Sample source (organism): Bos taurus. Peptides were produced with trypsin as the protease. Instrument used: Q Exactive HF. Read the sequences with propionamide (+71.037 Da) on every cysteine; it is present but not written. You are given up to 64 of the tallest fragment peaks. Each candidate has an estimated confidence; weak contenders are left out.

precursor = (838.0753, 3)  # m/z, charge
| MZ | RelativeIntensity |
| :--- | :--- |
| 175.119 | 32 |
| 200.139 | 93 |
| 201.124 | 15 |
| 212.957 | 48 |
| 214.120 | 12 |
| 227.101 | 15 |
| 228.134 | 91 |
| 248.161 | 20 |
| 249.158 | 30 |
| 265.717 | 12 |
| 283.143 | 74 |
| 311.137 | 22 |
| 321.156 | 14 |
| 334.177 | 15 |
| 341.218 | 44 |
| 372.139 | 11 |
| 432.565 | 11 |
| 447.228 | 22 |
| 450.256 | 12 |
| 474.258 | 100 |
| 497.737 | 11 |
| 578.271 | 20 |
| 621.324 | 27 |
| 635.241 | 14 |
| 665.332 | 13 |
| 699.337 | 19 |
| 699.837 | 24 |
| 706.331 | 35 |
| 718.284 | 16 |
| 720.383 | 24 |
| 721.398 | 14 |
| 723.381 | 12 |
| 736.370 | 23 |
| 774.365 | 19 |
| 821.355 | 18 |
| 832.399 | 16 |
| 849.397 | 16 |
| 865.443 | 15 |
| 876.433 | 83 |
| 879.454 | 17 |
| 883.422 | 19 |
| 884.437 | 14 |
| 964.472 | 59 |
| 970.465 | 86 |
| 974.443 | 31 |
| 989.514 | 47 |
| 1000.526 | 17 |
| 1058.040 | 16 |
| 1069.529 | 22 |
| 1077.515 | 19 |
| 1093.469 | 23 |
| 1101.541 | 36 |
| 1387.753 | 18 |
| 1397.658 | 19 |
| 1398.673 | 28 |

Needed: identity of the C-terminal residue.
Arginine (R).

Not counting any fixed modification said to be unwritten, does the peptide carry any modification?
No, nothing to report.

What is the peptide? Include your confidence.
YFSDNQLQEGKNVIGLQMGTNR
Assignment confidence: very likely, 90%
Other contenders: none found

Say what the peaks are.
m/z 876.433: y8+
m/z 283.143: a2+
m/z 989.514: y9+
m/z 1101.541: y20++
m/z 706.331: y6+
m/z 175.119: y1+
m/z 311.137: b2+
m/z 447.228: y4+
m/z 578.271: y5+
m/z 1387.753: y13+
m/z 1000.526: y18++
m/z 879.454: y16++
m/z 1058.040: y19++
m/z 832.399: precursor-NH3+++

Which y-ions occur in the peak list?
y1, y4, y5, y6, y8, y9, y13, y16, y18, y19 and y20.

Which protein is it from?
Transgelin-2 (TAGLN2, Q5E9F5), residues 161 to 182.

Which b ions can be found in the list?
b2.